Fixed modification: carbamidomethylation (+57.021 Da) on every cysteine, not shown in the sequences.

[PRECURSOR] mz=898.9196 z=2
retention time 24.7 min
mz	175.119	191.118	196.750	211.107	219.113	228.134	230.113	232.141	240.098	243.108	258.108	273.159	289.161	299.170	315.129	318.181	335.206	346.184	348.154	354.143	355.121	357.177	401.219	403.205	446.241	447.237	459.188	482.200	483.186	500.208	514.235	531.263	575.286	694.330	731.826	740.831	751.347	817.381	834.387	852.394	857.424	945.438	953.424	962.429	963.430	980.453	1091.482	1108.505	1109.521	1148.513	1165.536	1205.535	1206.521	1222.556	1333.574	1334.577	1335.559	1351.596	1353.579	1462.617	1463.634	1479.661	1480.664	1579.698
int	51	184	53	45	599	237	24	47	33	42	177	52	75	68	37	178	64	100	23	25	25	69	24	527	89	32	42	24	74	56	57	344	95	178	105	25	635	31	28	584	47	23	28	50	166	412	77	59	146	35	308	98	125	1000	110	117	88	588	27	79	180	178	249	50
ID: FAVQEGGQQTGYQGGGGR, 99%
Modifications: none; Formula: C75H113N25O27; Mass error: +0.5 ppm; Bond coverage: 16 of 17; From protein: Uncharacterized protein (SMACR_06001, A0A8S8ZAH3); Residues: 406-423; Neutral mass: 1795.825 Da; Order not fixed by the main ion series: F1-A2
Fragment annotation:
| m/z | ion |
|---|---|
| 175.119 | y1 |
| 232.141 | y2 |
| 289.161 | y3 |
| 346.184 | y4 |
| 403.205 | y5 |
| 531.263 | y6 |
| 694.330 | y7 |
| 751.347 | y8 |
| 852.394 | y9 |
| 980.453 | y10 |
| 1108.505 | y11 |
| 1165.536 | y12 |
| 1222.556 | y13 |
| 1351.596 | y14 |
| 1479.661 | y15 |
| 219.113 | b2 |
| 318.181 | b3 |
| 446.241 | b4 |
| 575.286 | b5 |
| 817.381 | b8 |
| 945.438 | b9 |
| 514.235 | y6-NH3 |
| 834.387 | y9-H2O |
| 963.430 | y10-NH3 |
| 1091.482 | y11-NH3 |
| 1148.513 | y12-NH3 |
| 1205.535 | y13-NH3 |
| 1333.574 | y14-H2O |
| 1334.577 | y14-NH3 |
| 1462.617 | y15-NH3 |
| 731.826 | y15-NH3^2+ |
| 191.118 | a2 |
| 228.134 | internal-VQ |
| 230.113 | internal-QT |
| 240.098 | internal-QE-H2O |
| 243.108 | internal-GGQ |
| 258.108 | internal-QE |
| 299.170 | internal-AVQ |
| 315.129 | internal-QEG |
| 357.177 | internal-VQE |
| 1480.664 | y15 M+1 |

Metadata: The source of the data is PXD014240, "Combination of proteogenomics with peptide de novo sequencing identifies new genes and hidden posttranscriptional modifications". The sample was sourced from Sordaria macrospora. Protease for the digest: trypsin.